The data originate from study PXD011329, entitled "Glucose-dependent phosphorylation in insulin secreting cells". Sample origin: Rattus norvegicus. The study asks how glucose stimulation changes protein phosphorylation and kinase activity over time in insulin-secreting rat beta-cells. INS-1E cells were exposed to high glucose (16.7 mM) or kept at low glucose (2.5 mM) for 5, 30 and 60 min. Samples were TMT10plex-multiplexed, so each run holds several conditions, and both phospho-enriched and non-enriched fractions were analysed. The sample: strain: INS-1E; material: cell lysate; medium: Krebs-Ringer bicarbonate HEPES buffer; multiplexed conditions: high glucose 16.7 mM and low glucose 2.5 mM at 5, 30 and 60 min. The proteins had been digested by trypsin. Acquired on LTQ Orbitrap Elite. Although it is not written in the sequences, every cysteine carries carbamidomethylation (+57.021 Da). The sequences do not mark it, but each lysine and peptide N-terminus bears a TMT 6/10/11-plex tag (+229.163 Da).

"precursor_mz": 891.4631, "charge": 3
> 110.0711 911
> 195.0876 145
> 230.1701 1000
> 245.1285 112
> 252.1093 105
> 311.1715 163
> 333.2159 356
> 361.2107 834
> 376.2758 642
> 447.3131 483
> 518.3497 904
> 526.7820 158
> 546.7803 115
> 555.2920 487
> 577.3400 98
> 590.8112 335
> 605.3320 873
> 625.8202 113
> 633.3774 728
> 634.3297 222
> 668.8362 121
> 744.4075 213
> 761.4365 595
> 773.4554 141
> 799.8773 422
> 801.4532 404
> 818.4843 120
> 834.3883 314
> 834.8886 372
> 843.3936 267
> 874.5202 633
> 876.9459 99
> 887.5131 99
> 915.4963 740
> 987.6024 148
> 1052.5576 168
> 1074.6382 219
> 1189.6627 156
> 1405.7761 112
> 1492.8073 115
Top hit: MPFPVNHGASSEDSLLQDAAK, confident, 99%
Modifications: only the fixed ones
Elemental formula: C111[13C]8H188N28[15N]2O37S
Error: -0.3 ppm
Observed mass: 2671.367 Da
Residues whose order the peaks leave open: P2-F3, P4-V5, S11-E12
Peak labels:
m/z 110.0711: Imm-H
m/z 195.0876: HG internal
m/z 230.1701: tag ion
m/z 245.1285: PF internal
m/z 252.1093: NH internal
m/z 311.1715: PVN internal
m/z 333.2159: a1+
m/z 361.2107: b1+
m/z 376.2758: y1+
m/z 447.3131: y2+
m/z 518.3497: y3+
m/z 526.7820: b7++
m/z 546.7803: b8-NH3++
m/z 555.2920: b8++
m/z 577.3400: a3+
m/z 590.8112: b9++
m/z 605.3320: b3+
m/z 633.3774: y4+
m/z 634.3297: b10++
m/z 668.8362: b11-H2O++
m/z 744.4075: y5-NH3+
m/z 761.4365: y5+
m/z 773.4554: a5+
m/z 799.8773: b13++
m/z 801.4532: b5+
m/z 834.3883: b14-H2O++
m/z 834.8886: b14-H2O++ 13C
m/z 843.3936: b14++
m/z 874.5202: y6+
m/z 915.4963: b6+
m/z 987.6024: y7+
m/z 1052.5576: b7+
m/z 1074.6382: y8+
m/z 1189.6627: y9+